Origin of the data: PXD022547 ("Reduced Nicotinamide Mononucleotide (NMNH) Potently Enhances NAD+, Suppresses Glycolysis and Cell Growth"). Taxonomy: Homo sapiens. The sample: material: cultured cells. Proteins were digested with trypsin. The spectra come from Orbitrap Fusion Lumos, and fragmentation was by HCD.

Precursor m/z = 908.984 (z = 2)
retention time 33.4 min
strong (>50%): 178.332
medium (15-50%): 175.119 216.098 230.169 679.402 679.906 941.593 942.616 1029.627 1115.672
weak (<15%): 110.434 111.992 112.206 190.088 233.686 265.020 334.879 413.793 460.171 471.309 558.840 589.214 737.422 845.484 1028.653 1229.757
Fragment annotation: {"175.119": "y1", "941.593": "y6", "1028.653": "y7", "1115.672": "y8", "679.402": "y10++", "216.098": "b2", "460.171": "b4", "589.214": "b5", "230.169": "whole tag", "679.906": "y10++ isotope"}
Proposed sequence: SQEDEISSPVNK(+229.16)VR
ID confidence: high
Monoisotopic mass: 1815.9529 Da
Backbone bonds with an ion: 7 of 13
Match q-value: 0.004
Precursor neutral mass: 1815.953 Da